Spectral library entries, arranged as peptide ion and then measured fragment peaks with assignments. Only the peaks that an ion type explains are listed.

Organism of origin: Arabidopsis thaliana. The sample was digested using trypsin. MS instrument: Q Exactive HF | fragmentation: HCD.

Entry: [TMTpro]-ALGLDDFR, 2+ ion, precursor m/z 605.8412
120.081:724 immonium F
158.093:152 y1-NH3
175.119:473 y1
305.161:91 y2-NH3
305.214:518 tag ion
322.188:1000 y2
348.257:64 a1
376.251:178 b1
437.214:156 y3
489.335:91 b2
546.357:156 b3
889.498:84 b6
Estimated confidence: confident

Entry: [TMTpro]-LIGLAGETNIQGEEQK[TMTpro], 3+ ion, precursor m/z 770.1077
101.071:130 immonium Q
102.055:138 immonium E
258.109:66 int(AGE)
305.214:215 tag ion
418.297:162 b1
451.320:1000 y1
511.783:138 y6++
531.381:102 b2
562.351:78 y2-NH3
579.376:153 y2
588.405:118 b3
701.487:182 b4
708.422:76 y3
772.531:207 b5
829.551:96 b6
894.495:193 y5
958.599:92 b7
1022.563:121 y6
Estimated confidence: confident

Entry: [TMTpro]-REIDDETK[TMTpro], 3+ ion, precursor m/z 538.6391
295.682:212 b2++
305.214:369 tag ion
409.738:1000 b4++
451.320:513 y1
467.253:240 b5++
552.368:198 y2
573.332:204 b2-NH3
681.412:145 y3
796.437:404 y4
818.469:189 b4
Estimated confidence: confident